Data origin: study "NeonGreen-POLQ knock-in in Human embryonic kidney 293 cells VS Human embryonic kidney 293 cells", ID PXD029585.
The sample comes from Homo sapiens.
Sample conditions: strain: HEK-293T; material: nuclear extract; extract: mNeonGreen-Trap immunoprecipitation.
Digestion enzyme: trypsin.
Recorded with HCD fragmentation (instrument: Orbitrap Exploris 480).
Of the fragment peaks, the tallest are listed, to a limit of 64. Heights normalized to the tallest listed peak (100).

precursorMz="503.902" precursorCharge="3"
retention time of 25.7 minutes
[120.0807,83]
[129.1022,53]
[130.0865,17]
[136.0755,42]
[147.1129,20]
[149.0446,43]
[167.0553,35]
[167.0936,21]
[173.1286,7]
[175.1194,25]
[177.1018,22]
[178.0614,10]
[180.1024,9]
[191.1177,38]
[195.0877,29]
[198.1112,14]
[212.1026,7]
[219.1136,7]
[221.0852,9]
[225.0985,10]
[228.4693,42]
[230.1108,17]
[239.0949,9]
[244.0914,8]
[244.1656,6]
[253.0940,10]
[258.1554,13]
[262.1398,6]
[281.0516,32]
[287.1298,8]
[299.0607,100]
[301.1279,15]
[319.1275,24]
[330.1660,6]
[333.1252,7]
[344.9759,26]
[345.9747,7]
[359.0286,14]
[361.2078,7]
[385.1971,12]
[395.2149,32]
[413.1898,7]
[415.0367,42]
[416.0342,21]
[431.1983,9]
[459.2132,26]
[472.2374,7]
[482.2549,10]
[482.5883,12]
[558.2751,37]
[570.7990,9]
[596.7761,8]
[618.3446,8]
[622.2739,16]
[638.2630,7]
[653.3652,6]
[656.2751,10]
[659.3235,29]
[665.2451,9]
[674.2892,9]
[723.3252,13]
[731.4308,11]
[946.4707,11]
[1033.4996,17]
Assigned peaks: 175.1194 y1 +R; 459.2132 y3 +HM(+15.99); 230.1108 y3²⁺; 622.2739 y4 +Y; 723.3252 y5 +T; 431.1983 y11³⁺; 219.1136 b2 +AF; 413.1898 b4 +GH; 674.2892 b7 +SSS; 258.1554 y2-CH4SO; 395.2149 y3-CH4SO; 198.1112 y3-CH4SO²⁺; 558.2751 y4-CH4SO; 659.3235 y5-CH4SO; 946.4707 y8-CH4SO; 1033.4996 y9-CH4SO; 656.2751 b7-H2O; 191.1177 a2; 385.1971 a4; 120.0807 Imm-F; 136.0755 Imm-Y
Best hit: AFGHSSSLTYHM(+15.99)R
Reliability: 99%
Alternative assignments: none in contention
Theoretical neutral mass: 1508.6830 Da
Bond coverage: 7 of 12
Protein: Zinc finger protein 37 homolog (ZFP37, Q9Y6Q3)
Protein positions: 497-509
Measured neutral mass: 1508.684 Da